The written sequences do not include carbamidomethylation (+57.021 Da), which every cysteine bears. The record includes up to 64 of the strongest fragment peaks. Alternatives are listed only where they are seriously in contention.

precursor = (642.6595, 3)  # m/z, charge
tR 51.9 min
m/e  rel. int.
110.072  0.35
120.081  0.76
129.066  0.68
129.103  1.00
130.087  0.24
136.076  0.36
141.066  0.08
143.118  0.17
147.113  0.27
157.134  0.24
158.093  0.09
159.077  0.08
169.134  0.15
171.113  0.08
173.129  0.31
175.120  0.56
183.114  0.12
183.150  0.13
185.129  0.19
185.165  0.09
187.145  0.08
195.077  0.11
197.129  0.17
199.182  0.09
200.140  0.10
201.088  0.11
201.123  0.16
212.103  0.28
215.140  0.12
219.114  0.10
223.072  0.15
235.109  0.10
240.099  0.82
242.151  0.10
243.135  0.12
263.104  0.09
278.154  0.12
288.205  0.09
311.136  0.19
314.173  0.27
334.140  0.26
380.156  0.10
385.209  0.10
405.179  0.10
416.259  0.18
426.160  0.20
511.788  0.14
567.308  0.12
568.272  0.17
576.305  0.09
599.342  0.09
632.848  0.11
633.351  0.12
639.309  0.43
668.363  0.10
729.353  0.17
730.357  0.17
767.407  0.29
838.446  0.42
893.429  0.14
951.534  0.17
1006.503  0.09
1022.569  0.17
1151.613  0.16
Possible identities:
* EQADFAIEALAKATYER: 0.55
* EQADFALEALAKATYER: 0.40
Neutral mass: 1924.957 Da
Annotated peaks (top candidate): 240.10 [b2-H2O], 120.08 [F immonium], 175.12 [y1], 639.31 [y5], 838.45 [y7], 136.08 [Y immonium], 767.41 [y6], 314.17 [internal-AIE], 334.14 [internal-ADF], 426.16 [b4-H2O], 311.14 [b3-H2O], 1022.57 [y9], 951.53 [y8], 568.27 [y4], 1151.61 [y10], 511.79 [y9++], 567.31 [y10-H2O++], 633.35 [y11++ iso1], 632.85 [y11++], 385.21 [internal-AIEA], 668.36 [y12++], 405.18 [internal-ADFA], 576.31 [y10++], 158.09 [y1-NH3]

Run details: Species of origin: Homo sapiens. Human nucleus pulposus cells were used to immunoprecipitate endogenous TFEB in order to identify TFEB-binding proteins and check TFEB lysine methylation status in the context of intervertebral disc degeneration. The single deposited run is a processed search result of the TFEB co-immunoprecipitate. Recorded for this sample: material: nucleus pulposus cells; extract: co-immunoprecipitate, SDS-PAGE in-gel digest. Proteins were subjected to digestion with trypsin. Mass spectrometer Q Exactive, fragmentation HCD.